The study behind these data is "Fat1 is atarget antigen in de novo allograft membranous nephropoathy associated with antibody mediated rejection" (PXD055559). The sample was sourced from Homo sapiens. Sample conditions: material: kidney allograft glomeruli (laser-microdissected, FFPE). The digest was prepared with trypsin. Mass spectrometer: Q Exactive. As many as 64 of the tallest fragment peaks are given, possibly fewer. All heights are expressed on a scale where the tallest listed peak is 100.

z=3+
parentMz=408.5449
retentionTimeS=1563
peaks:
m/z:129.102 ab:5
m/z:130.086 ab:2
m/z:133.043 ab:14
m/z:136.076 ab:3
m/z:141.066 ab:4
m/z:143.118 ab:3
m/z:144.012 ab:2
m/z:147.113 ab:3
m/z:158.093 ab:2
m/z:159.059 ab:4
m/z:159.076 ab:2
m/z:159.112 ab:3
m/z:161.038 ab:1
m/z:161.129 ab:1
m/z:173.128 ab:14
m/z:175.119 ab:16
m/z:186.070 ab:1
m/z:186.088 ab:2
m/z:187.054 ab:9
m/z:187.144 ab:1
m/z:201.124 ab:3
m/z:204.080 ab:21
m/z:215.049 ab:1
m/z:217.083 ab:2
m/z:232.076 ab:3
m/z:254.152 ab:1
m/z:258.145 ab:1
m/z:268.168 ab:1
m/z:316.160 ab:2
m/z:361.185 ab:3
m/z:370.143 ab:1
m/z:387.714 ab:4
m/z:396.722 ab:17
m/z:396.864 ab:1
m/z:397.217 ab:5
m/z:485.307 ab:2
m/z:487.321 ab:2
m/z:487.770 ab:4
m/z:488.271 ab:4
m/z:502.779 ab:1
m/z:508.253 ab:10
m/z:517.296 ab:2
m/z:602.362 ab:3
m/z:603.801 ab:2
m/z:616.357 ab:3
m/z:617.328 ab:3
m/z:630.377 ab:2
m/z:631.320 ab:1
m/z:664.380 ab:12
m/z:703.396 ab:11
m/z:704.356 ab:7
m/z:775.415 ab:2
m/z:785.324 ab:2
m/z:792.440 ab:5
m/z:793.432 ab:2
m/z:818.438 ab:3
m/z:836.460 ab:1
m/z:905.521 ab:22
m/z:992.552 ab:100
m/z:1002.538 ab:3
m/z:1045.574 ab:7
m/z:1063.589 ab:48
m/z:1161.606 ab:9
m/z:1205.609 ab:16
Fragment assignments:
175.119 → y1 +R
361.185 → y3 +GE
508.253 → y4 +F
664.380 → y5 +K(+28.03)
792.440 → y6 +Q
396.722 → y6²⁺
905.521 → y7 +L
992.552 → y8 +S
1063.589 → y9 +A
232.076 → b2 +C(+57.02)A
158.093 → y1-NH3
775.415 → y6-NH3
387.714 → y6-H2O²⁺
487.770 → y8-H2O²⁺
488.271 → y8-NH3²⁺
1045.574 → y9-H2O
133.043 → a1
204.080 → a2
141.066 → int. AS-H2O
159.076 → int. AS
173.128 → int. SL-CO
201.124 → int. SL
485.307 → int. SLQK(+28.03)
Leading candidate: C(+57.02)ASLQK(+28.03)FGER
Confidence: uncertain
Not ruled out: C(+57.02)ASIQK(+28.03)FGER - uncertain
Measured neutral mass: 1222.613 Da